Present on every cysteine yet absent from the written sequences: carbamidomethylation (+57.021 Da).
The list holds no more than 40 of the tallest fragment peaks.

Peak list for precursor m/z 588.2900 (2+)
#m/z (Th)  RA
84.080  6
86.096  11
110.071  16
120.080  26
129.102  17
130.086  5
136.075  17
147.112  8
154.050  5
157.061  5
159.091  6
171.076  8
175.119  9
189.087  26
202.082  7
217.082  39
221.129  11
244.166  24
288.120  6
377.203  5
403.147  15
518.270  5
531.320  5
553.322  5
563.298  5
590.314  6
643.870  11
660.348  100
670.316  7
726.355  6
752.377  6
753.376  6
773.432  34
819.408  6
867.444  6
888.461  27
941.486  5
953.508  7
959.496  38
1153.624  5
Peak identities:
86.096	imm. L/I
159.091	imm. W
175.119	y1
189.087	a2
217.082	b2
288.120	b3
403.147	b4
563.298	y4
660.348	y5
773.432	y6
888.461	y7
941.486	y8-H2O
959.496	y8
Best match: SEADLPTWTR (confidence 0.99)
Mods: none
Chemical formula: C51H78N14O18
Monoisotopic mass: 1174.5619 Da
Error: +3.1 ppm
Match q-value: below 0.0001
Neutral mass: 1174.565 Da
Order not shown by the fragments: S1-E2, T7-T9

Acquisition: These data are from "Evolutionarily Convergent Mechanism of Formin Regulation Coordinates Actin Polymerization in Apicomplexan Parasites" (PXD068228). Taxon: Toxoplasma gondii ME49. Sample details: strain: ME49; extract: in-gel tryptic digest. Proteolysis was carried out with trypsin. Spectra were acquired on Orbitrap Eclipse.